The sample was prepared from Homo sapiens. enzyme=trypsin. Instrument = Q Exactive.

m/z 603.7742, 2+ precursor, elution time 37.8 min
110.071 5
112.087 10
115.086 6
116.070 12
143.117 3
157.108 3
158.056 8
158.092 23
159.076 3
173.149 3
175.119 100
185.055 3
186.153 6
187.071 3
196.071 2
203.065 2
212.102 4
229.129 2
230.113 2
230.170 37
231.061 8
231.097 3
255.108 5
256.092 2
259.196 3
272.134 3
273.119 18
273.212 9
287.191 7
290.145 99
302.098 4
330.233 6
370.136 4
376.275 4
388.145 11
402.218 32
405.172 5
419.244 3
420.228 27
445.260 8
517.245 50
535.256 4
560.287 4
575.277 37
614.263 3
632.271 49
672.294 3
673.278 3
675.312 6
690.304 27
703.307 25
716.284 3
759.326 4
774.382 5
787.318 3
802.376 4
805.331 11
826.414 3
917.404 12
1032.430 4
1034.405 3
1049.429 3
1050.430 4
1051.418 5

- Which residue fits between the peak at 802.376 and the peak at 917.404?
  The match is aspartate (D): gap 115.028, residue mass 115.027.

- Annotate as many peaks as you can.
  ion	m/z
y1	175.12
y2	290.15
y3	405.17
y5	575.28
y6	690.30
y7	805.33
b1	287.19
b2	402.22
b3	517.25
b4	632.27
b5	703.31
b6	802.38
b7	917.40
b8	1032.43
y1-H2O	157.11
y1-NH3	158.09
y2-H2O	272.13
y2-NH3	273.12
y3-NH3	388.15
y6-H2O	672.29
y6-NH3	673.28
y7-H2O	787.32
b4-H2O	614.26
a1	259.20
a5	675.31
a6	774.38
int(N[Deamidated]A-CO)	159.08
int(N[Deamidated]A)	187.07
int(DN[Deamidated]-CO)	203.07
int(DN[Deamidated])	231.06
int(N[Deamidated]N[Deamidated]A)	302.10
R-NH3 immonium	112.09
tag ion	230.17

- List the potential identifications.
  * [TMT6plex]-GDN[Deamidated]N[Deamidated]AVDDR	99%